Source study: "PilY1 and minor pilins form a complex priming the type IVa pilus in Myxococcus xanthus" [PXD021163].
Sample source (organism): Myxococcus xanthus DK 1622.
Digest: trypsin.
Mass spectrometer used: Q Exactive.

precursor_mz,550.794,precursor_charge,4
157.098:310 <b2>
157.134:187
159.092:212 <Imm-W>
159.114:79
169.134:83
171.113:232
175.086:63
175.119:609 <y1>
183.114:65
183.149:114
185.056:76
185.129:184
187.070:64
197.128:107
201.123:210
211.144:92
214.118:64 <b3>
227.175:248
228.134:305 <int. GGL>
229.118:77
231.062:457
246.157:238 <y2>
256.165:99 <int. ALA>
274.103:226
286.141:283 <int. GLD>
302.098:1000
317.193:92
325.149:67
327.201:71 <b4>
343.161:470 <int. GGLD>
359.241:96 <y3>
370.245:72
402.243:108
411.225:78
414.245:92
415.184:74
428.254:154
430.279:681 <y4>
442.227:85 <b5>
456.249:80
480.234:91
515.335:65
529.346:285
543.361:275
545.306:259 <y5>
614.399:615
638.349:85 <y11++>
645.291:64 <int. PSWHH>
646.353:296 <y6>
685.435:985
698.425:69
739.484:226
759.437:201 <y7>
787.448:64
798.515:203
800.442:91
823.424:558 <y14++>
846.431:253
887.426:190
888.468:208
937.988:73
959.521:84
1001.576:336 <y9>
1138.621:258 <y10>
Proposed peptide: VGGLDLPSWHHLELTDALAR
Estimated probability: 0.99
Not ruled out: none close
Chemical formula: C99H154N28O29
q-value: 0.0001
Protein: UvrABC system protein A (uvrA, Q1D9R5)
Residues: 409-428
Measured neutral mass: 2199.147 Da